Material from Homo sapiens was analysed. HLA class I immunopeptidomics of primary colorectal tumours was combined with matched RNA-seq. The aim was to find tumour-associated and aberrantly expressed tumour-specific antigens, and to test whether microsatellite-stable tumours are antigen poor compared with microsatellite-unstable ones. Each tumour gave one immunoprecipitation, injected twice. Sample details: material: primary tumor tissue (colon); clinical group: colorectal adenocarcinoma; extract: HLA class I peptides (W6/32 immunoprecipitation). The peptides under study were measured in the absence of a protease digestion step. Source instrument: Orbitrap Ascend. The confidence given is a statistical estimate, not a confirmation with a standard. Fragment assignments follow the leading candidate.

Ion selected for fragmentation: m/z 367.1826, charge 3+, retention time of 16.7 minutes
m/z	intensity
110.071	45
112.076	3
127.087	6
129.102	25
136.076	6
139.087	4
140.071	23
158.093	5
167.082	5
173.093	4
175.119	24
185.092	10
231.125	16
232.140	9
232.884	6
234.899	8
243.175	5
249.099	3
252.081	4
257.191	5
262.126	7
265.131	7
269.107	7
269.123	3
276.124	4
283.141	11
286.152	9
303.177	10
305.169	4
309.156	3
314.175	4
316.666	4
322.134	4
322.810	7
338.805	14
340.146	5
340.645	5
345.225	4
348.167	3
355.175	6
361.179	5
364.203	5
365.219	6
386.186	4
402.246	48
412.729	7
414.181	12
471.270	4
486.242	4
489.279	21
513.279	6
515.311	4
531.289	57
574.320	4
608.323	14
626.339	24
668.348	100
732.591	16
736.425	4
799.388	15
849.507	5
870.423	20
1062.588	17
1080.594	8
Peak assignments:
y1 +R 175.119
y2 +Q 303.177
y3 +V 402.246
y4 +E 531.289
y5 +H 668.348
y6 +M 799.388
y7 +A 870.423
y8++ +T 486.242
y1-NH3 158.093
y2-NH3 286.152
y4-H2O 513.279
b3-H2O 283.141
b4-H2O 414.181
b5-H2O++ 276.124
b6-H2O++ 340.645
parent-H2O+++ 361.179
int. TA 173.093
int. MH 269.107
int. AMH 340.146
imm. H 110.071
Rank 1: QTAMHEVQR (0.99)
Chemical formula: C44H74N16O15S | Intensity explained: 53% | Bonds covered: 8 of 8 | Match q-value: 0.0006 | From protein: DmX-like protein 2 (DMXL2, Q8TDJ6) | Organism: Homo sapiens | Precursor neutral mass: 1098.526 Da